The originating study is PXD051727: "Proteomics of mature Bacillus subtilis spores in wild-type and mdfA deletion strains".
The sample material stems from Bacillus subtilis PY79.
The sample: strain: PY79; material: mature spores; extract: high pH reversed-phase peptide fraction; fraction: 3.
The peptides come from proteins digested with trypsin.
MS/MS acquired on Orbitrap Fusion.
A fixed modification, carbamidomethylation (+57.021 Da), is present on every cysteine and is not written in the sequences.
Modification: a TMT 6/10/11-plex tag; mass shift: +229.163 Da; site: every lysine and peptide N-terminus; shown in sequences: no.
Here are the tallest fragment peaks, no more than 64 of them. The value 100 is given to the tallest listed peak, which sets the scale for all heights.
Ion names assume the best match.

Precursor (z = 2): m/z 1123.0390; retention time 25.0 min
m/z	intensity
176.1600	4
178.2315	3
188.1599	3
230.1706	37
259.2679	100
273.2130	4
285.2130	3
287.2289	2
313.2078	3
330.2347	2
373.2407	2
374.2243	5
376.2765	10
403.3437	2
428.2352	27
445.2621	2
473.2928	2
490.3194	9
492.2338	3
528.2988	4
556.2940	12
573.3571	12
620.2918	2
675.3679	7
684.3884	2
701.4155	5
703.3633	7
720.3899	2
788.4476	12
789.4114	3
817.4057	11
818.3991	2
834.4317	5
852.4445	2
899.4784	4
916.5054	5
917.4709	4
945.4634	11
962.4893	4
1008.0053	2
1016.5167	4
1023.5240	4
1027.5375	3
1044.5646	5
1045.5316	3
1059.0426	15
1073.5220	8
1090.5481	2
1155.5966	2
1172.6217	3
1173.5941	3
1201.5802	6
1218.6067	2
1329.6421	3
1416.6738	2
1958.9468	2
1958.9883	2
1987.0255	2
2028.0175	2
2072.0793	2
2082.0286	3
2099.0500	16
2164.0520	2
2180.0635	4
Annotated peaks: 376.2765 (y1), 490.3194 (y2), 852.4445 (y5), 492.2338 (b2), 620.2918 (b3), 473.2928 (y2-NH3), 573.3571 (y3-CH4SO), 701.4155 (y4-CH4SO), 788.4476 (y5-CH4SO), 834.4317 (y5-H2O), 916.5054 (y6-CH4SO), 962.4893 (y6-H2O), 1044.5646 (y7-CH4SO), 1090.5481 (y7-H2O), 1172.6217 (y8-CH4SO), 1218.6067 (y8-H2O), 428.2352 (b2-CH4SO), 556.2940 (b3-CH4SO), 703.3633 (b4-CH4SO), 817.4057 (b5-CH4SO), 945.4634 (b6-CH4SO), 1073.5220 (b7-CH4SO), 1201.5802 (b8-CH4SO), 1329.6421 (b9-CH4SO), 1416.6738 (b10-CH4SO), 230.1706 (whole tag)
Best match: M(ox)DQFNQQQQSQM(ox)NK - 90%
Modified residues: oxidation on M1 and oxidation on M12 | Chemical formula: C86[13C]8H151N25[15N]2O32S2 | Species: Bacillus subtilis | Observed mass: 2244.063 Da | Order not fixed by the main ion series: M1-D2, F4-Q9, S10-M12